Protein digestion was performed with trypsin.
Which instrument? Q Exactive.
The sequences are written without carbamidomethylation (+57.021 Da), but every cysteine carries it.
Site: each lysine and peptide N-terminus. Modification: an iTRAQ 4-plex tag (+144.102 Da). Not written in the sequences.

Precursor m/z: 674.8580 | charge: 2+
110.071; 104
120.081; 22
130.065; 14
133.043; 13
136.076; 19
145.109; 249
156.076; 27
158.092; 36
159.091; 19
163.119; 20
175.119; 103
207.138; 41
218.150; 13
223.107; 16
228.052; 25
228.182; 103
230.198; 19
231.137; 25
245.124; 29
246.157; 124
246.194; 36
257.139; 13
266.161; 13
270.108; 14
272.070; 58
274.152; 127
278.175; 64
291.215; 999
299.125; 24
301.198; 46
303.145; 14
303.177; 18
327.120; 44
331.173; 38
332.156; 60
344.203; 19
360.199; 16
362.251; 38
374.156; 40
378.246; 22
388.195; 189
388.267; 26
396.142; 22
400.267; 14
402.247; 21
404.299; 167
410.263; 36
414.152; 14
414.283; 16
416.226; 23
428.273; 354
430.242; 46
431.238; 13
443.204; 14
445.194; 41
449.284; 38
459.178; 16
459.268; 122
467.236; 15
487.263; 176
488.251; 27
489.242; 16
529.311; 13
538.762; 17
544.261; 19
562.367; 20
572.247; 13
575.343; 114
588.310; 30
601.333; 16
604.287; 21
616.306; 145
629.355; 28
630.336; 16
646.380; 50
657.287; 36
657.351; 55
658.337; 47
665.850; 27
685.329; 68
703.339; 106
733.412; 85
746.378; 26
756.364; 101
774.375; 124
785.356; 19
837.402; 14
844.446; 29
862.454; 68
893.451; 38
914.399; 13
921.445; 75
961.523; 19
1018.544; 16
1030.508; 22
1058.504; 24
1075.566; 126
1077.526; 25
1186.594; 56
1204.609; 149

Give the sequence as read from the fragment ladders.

Precursor at m/z 674.8580 and 2+, hence neutral mass 1347.701 Da.

Starting from water plus a proton (19.018), the y series reads from the C-terminus:
y1 291.215: +272.197 = K(+144.10)
y2 428.273: +137.058 = H
y3 575.343: +147.070 = F
y4 646.380: +71.037 = A
y5 733.412: +87.032 = S
y6 862.454: +129.042 = E
y7 961.523: +99.069 = V
y8 1018.544: +57.021 = G
y9 1075.566: +57.022 = G
Delta mass, final y ion to intact peptide (MH+): 273.14 = E with the terminal +144.10

b ladder from the N-terminus, baseline proton = 1.007:
b1 274.152: +273.145 = E with the terminal +144.10
b2 331.173: +57.021 = G
b3 388.195: +57.022 = G
b4 487.263: +99.068 = V
b5 616.306: +129.043 = E
b6 703.339: +87.033 = S
b7 774.375: +71.036 = A
b8 921.445: +147.070 = F
b9 1058.504: +137.059 = H
Remaining mass between the last b ion and MH+ - H2O: 272.19 = K(+144.10)

The peptide assignment is EGGVESAFHK, for which the calculated mass is 1347.703 Da.

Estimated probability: 99%
Ions assigned: {"291.215": "y1", "428.273": "y2", "145.109": "cleaved tag", "388.195": "b3", "487.263": "b4", "616.306": "b5", "274.152": "b1", "1075.566": "y9", "774.375": "b7", "246.157": "a1", "459.268": "a4", "575.343": "y3", "703.339": "b6", "110.071": "imm H", "756.364": "b7-18", "733.412": "y5", "921.445": "b8", "685.329": "b6-18", "862.454": "y6", "646.380": "y4", "893.451": "a8", "331.173": "b2", "410.263": "y2-18", "588.310": "a5", "844.446": "y6-18", "629.355": "y4-17", "665.850": "prec-18^2+", "746.378": "a7", "1058.504": "b9", "120.081": "imm F", "1030.508": "a9", "961.523": "y7", "303.177": "a2", "1018.544": "y8", "360.199": "a3", "443.204": "int. SAFH"}